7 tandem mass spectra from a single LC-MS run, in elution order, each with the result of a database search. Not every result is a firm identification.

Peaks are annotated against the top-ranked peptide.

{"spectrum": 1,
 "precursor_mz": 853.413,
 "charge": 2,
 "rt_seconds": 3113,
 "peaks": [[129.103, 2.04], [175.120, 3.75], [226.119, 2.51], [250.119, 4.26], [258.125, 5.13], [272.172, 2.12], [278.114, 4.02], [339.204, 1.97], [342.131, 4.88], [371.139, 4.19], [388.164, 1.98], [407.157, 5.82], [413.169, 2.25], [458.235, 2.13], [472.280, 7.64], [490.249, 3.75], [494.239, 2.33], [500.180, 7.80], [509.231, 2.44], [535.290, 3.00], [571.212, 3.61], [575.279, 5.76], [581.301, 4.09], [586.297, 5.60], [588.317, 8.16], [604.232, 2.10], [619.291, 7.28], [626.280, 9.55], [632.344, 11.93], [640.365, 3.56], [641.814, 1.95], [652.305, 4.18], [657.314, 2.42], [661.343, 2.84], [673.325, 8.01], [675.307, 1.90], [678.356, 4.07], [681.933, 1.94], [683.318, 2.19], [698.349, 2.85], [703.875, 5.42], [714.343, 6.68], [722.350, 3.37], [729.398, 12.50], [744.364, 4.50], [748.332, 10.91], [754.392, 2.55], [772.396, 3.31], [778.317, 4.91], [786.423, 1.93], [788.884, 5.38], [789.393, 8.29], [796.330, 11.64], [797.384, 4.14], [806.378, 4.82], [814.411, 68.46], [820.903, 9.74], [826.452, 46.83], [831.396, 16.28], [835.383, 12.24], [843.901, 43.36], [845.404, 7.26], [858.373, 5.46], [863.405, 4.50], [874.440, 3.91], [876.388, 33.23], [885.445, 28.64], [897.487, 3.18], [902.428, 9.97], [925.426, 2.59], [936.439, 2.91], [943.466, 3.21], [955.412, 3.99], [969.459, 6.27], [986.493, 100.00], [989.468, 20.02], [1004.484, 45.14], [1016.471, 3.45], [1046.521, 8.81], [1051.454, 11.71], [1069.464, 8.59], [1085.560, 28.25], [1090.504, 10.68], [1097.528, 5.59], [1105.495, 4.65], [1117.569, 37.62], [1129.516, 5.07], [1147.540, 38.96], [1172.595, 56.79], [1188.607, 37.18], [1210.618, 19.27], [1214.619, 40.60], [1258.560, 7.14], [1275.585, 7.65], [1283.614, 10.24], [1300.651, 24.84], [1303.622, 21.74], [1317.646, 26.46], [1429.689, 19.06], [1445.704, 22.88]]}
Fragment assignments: 175.120 [y(1)], 272.172 [y(2)], 371.139 [b(3)-NH3], 388.164 [b(3)], 490.249 [y(4)], 494.239 [y(8)-NH3++], 500.180 [b(4)-NH3], 571.212 [b(5)-NH3], 586.297 [y(10)-NH3++], 619.291 [y(5)], 683.318 [b(6)-H2O], 748.332 [y(6)], 788.884 [y(13)++], 843.901 [parent-H2O++], 858.373 [y(7)-H2O], 876.388 [y(7)], 1004.484 [y(8)], 1117.569 [y(9)], 1188.607 [y(10)], 1317.646 [y(11)], 1445.704 [y(12)]
Putative peptide: QMQEALKQEEMSPR at M+1, 0.99

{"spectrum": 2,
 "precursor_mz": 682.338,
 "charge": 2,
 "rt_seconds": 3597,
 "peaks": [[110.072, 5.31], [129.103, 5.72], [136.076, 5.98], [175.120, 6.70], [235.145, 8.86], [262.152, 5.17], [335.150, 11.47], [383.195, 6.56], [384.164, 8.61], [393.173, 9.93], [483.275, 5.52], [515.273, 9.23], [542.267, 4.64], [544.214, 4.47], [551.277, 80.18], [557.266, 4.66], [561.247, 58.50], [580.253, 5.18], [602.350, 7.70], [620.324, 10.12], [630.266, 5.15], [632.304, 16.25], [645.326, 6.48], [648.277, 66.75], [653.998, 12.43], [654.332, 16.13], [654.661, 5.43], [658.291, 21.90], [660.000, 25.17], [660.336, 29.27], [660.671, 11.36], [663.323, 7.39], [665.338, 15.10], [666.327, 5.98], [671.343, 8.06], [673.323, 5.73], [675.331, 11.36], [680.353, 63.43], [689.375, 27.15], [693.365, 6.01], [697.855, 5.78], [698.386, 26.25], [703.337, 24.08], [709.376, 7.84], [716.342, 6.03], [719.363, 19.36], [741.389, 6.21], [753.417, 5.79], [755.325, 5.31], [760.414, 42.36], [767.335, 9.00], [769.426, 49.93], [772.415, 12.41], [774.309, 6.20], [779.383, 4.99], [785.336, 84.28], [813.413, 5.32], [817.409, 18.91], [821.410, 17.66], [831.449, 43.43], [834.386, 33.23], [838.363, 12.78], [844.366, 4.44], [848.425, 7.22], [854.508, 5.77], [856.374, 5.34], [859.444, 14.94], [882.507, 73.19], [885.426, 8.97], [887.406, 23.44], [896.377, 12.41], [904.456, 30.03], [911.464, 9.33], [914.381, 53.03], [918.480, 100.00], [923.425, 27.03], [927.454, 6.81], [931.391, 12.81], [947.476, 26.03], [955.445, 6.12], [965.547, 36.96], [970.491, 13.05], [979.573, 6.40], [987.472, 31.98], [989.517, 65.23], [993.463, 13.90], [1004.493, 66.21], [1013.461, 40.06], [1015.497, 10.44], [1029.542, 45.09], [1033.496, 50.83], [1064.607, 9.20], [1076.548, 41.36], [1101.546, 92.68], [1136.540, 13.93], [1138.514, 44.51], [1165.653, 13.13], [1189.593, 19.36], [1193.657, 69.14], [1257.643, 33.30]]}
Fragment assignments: 129.103 [y(1)-H2O], 136.076 [Y immonium], 235.145 [a(2)], 542.267 [y(10)-H2O++], 551.277 [y(10)++], 645.326 [b(6)], 719.363 [y(6)], 834.386 [y(7)], 947.476 [y(8)], 987.472 [y(9)-NH3], 1004.493 [y(9)], 1101.546 [y(10)]
Putative peptide: YVPGLDNEETVK, 0.70

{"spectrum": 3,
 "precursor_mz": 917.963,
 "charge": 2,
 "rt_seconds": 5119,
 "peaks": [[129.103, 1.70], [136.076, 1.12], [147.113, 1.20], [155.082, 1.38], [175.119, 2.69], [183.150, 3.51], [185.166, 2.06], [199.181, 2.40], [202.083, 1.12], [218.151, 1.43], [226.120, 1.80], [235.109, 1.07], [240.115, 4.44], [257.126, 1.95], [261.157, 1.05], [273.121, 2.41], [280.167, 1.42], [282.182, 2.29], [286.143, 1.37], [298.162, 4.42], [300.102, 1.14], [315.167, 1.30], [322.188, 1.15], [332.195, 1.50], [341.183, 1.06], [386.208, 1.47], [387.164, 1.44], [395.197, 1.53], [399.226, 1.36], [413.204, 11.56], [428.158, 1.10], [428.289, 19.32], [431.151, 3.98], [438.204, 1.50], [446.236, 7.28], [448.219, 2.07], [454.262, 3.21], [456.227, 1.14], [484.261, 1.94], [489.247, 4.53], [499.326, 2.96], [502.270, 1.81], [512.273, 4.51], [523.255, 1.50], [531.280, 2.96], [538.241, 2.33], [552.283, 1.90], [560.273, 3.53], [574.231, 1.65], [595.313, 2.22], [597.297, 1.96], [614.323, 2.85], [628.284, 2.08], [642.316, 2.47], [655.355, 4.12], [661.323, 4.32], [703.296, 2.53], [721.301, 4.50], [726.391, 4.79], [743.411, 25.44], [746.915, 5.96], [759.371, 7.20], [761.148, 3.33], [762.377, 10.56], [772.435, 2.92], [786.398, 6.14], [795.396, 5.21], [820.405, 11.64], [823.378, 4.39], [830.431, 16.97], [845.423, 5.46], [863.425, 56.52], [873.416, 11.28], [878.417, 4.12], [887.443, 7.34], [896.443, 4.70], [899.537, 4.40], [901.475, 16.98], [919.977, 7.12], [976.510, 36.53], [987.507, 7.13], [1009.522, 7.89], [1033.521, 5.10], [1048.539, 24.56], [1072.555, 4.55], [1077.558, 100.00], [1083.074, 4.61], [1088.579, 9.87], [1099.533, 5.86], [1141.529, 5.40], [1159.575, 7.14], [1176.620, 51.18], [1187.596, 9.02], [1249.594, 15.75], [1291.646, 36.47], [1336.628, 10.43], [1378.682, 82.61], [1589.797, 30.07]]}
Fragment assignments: 129.103 [y(1)-H2O], 147.113 [y(1)], 185.166 [a(2)], 261.157 [y(2)], 315.167 [y(3)-NH3], 332.195 [y(3)], 399.226 [b(4)], 446.236 [y(4)], 726.391 [y(7)-NH3], 743.411 [y(7)], 830.431 [y(8)], 901.475 [y(9)], 1048.539 [y(10)], 1159.575 [y(11)-NH3], 1176.620 [y(11)]
Putative peptide: LVEGMQQFASPTVNANK at M+1, 0.98

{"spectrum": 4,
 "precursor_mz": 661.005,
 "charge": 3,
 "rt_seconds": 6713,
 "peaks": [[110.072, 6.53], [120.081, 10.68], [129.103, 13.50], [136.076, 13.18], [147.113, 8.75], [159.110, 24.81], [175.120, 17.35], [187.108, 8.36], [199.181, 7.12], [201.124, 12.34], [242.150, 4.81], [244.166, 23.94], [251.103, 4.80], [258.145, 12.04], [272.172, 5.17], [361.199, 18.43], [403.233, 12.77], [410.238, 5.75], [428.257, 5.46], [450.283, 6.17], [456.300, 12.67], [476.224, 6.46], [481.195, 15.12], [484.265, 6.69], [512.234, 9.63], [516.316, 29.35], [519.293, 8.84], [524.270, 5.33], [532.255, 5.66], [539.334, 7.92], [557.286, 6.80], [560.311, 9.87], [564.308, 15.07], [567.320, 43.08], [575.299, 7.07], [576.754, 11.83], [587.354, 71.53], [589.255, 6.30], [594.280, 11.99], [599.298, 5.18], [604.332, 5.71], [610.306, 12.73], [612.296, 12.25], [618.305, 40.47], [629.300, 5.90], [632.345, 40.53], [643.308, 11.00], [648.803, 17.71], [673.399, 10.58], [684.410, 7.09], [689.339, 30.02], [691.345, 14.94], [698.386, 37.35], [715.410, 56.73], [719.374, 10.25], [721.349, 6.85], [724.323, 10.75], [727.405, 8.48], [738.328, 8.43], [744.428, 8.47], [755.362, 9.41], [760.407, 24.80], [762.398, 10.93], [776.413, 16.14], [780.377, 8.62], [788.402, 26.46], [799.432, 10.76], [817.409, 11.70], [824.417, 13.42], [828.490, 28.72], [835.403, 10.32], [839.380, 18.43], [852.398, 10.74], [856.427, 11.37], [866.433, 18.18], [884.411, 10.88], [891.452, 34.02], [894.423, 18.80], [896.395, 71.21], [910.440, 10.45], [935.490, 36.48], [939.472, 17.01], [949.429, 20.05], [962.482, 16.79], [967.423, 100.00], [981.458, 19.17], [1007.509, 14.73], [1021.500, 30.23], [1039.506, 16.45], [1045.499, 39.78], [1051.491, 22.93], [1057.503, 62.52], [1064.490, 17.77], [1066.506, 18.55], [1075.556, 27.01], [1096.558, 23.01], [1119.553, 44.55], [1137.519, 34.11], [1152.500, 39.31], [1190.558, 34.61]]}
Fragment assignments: 110.072 [H immonium], 136.076 [Y immonium], 175.120 [y(1)], 403.233 [y(3)], 512.234 [b(8)++], 516.316 [y(4)], 557.286 [b(4)], 576.754 [b(9)++], 587.354 [y(5)], 698.386 [y(6)-NH3], 715.410 [y(6)], 780.377 [b(13)-H2O++], 828.490 [y(7)], 1152.500 [b(9)]
Putative peptide: KYHQYSSEELQALIDR at M+1, 0.99

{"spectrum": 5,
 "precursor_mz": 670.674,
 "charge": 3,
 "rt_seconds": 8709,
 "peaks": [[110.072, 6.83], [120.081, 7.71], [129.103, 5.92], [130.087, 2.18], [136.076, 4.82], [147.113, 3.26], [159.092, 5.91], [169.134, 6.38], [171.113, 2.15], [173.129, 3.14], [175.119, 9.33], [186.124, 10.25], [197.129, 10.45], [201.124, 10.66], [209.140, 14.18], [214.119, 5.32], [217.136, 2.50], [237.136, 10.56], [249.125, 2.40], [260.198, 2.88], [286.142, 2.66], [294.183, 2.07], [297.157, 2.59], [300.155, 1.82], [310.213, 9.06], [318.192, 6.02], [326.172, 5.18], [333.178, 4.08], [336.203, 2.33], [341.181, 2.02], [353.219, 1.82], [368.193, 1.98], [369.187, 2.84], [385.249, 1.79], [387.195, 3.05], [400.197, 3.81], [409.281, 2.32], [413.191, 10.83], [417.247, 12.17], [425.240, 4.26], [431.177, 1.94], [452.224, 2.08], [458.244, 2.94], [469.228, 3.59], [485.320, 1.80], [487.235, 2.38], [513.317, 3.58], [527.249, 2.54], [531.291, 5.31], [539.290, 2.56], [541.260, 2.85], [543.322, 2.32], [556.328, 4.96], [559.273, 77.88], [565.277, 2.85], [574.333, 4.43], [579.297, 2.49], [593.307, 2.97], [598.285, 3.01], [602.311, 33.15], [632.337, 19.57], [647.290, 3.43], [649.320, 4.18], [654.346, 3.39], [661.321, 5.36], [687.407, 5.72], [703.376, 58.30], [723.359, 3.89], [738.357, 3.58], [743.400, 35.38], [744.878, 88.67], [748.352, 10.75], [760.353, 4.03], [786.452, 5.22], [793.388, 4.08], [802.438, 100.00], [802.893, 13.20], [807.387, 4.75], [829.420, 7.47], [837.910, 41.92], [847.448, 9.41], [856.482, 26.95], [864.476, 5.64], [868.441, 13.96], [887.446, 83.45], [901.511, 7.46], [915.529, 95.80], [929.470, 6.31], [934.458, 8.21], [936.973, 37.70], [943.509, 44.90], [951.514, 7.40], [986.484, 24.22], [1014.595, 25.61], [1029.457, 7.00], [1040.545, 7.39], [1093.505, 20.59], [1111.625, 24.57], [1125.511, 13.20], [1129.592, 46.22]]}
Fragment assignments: 110.072 [H immonium], 159.092 [W immonium], 175.119 [y(1)], 209.140 [a(2)], 237.136 [b(2)], 286.142 [internal-VAN(+0.98)], 318.192 [b(3)-H2O], 336.203 [b(3)], 417.247 [y(3)], 593.307 [y(9)-H2O++], 602.311 [y(9)++], 661.321 [y(5)], 744.878 [y(12)++], 793.388 [y(13)-H2O++], 837.910 [y(14)++], 887.446 [y(15)++], 936.973 [y(16)++]
Putative peptide: HVVAN(+0.98)GLDTVWREDLER, 0.98

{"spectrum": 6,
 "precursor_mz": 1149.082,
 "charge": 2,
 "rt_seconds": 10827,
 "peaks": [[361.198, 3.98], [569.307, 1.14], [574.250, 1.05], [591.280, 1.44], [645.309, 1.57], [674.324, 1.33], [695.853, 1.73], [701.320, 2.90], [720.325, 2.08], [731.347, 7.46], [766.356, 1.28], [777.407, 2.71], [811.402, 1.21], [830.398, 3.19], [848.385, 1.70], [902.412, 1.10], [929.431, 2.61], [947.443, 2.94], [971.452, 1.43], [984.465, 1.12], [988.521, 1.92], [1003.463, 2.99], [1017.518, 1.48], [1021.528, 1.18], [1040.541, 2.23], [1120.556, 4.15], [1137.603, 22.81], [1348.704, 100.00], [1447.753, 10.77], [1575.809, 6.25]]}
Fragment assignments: 361.198 [y(2)], 569.307 [y(10)++], 574.250 [b(5)-NH3], 591.280 [b(5)], 674.324 [y(5)], 720.325 [b(6)], 731.347 [y(6)], 848.385 [b(7)], 929.431 [b(8)-H2O], 947.443 [b(8)], 1040.541 [y(9)], 1137.603 [y(10)], 1348.704 [y(12)], 1447.753 [y(13)], 1575.809 [y(14)]
Putative peptide: YAENLEQVPNPPLVGPTDWR at M+2, 0.90

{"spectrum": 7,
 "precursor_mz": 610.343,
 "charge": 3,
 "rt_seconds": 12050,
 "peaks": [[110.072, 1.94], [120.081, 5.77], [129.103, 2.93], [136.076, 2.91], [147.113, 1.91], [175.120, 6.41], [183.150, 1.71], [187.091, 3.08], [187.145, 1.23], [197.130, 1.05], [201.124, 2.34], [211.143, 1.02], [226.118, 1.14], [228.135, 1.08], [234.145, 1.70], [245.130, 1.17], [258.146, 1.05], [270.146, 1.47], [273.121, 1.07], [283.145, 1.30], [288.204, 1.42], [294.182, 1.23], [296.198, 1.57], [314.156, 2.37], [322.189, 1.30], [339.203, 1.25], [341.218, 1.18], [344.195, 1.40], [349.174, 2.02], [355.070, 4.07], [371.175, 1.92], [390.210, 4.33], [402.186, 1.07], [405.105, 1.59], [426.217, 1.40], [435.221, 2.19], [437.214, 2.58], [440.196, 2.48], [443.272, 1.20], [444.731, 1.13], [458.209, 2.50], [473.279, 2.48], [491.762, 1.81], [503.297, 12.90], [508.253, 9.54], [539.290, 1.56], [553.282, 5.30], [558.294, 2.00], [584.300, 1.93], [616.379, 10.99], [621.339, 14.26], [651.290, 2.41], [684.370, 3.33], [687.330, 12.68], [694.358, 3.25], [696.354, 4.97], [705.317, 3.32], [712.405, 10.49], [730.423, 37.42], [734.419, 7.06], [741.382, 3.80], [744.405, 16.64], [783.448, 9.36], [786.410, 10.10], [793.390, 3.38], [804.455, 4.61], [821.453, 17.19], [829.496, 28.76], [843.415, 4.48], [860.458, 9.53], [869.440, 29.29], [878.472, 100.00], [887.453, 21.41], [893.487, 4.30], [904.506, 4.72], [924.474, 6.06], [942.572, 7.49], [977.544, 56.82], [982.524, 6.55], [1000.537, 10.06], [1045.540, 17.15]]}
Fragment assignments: 175.120 [y(1)], 270.146 [b(2)-NH3], 341.218 [internal-NIL], 344.195 [b(3)], 390.210 [y(3)], 435.221 [b(8)-H2O++], 491.762 [b(9)-H2O++], 503.297 [y(4)], 558.294 [b(5)], 616.379 [y(5)], 687.330 [b(6)], 712.405 [y(6)-H2O], 730.423 [y(6)], 734.419 [y(13)-H2O++], 786.410 [b(7)], 829.496 [y(7)], 869.440 [b(8)-H2O], 887.453 [b(8)], 942.572 [y(8)], 982.524 [b(9)-H2O], 1000.537 [b(9)]
Putative peptide: TK(+57.02)GVDEVTIVNILTNR, 0.70

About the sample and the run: Organisms in this study: Homo sapiens and Toxoplasma gondii RH. Conditions of this sample: strain: RH AP2XII-1 mAID / AP2XI-2 mAID; material: infected human foreskin fibroblast cells; genotype: AP2XII-1 and AP2XI-2 conditional double knockdown (auxin-inducible degron); treatment: indole-3-acetic acid (AP2 depletion); time: 48 h; medium: DMEM with 10% fetal bovine serum. The protein sample was treated with trypsin for digestion. Instrument: Q Exactive HF.